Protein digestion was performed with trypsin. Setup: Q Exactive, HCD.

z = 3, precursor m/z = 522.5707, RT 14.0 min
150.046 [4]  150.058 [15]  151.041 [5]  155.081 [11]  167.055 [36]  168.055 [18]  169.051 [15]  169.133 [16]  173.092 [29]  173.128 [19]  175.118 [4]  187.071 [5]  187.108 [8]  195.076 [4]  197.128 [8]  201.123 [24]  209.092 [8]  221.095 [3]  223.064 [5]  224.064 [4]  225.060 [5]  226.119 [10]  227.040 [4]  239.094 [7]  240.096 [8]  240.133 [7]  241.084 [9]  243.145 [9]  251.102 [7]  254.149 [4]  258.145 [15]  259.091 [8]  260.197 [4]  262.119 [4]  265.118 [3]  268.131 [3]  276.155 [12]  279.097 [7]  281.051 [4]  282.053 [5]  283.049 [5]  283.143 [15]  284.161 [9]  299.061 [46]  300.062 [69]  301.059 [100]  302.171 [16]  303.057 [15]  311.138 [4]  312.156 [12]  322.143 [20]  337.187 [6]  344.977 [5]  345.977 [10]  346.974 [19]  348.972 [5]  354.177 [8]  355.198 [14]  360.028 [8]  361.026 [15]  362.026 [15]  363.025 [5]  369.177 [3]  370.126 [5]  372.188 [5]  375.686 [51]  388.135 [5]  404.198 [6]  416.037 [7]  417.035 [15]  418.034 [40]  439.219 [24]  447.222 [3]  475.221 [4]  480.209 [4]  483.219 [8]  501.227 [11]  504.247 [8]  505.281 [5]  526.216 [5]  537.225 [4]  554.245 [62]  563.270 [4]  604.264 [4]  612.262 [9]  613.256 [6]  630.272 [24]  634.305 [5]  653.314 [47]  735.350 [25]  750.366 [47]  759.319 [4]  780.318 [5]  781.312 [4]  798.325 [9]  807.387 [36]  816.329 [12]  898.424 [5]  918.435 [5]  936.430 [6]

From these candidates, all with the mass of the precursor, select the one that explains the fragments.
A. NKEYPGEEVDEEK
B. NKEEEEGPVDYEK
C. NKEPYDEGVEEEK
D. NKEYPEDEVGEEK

It is B, NKEEEEGPVDYEK. Matched b and y ions per candidate: 4 for A, 15 for B, 3 for C and 4 for D.

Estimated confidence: secure
Peak identities: 226.119: b2-NH3+; 243.145: b2+; 254.149: internal GPV; 258.145: y2-H2O+; 276.155: y2+; 312.156: internal PVD; 354.177: b3-H2O+; 369.177: internal GPVD; 370.126: internal EEE-H2O; 372.188: b3+; 375.686: y6++; 388.135: internal EEE; 404.198: y7++; 439.219: y3+; 475.221: internal PVDY; 483.219: b4-H2O+; 501.227: b4+; 554.245: y4+; 604.264: internal PVDYE; 612.262: b5-H2O+; 630.272: b5+; 653.314: y5+; 750.366: y6+; 759.319: b6+; 798.325: b7-H2O+; 807.387: y7+; 816.329: b7+; 936.430: y8+